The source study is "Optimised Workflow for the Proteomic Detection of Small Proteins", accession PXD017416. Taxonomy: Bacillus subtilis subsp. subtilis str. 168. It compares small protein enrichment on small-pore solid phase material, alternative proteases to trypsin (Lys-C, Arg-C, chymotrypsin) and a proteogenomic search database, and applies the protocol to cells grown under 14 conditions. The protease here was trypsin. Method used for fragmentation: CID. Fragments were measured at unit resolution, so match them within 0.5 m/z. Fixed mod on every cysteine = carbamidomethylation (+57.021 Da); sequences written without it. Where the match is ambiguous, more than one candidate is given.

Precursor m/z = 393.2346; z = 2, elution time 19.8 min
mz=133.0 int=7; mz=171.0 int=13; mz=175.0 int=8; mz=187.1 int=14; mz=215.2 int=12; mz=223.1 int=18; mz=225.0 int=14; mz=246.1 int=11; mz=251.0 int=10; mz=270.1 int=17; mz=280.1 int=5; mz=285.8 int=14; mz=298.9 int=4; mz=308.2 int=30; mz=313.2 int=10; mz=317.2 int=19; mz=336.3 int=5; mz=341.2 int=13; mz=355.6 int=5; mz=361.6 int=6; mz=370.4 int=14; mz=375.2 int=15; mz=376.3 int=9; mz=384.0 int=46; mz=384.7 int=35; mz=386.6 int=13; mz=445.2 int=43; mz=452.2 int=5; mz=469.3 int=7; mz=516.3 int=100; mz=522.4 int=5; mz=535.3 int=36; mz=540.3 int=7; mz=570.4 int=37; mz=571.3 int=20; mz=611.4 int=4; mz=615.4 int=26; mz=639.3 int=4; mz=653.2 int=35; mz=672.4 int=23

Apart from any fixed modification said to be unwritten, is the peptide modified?
Negative.

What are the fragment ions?
171.0 [b2+]; 175.0 [y1+]; 223.1 [y4++]; 246.1 [y2+]; 270.1 [b3+]; 308.2 [y6++]; 313.2 [a4+]; 317.2 [y3+]; 341.2 [b4+]; 384.0 [p-H2O++]; 445.2 [y4+]; 452.2 [b5-NH3+]; 469.3 [b5+]; 516.3 [y5+]; 522.4 [b6-H2O+]; 540.3 [b6+]; 611.4 [b7+]; 615.4 [y6+]; 672.4 [y7+]

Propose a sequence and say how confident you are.
#1 LGVAQAAR 0.99

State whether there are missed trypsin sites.
The peptide contains none.

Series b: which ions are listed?
b2, b3, b4, b5, b6 and b7.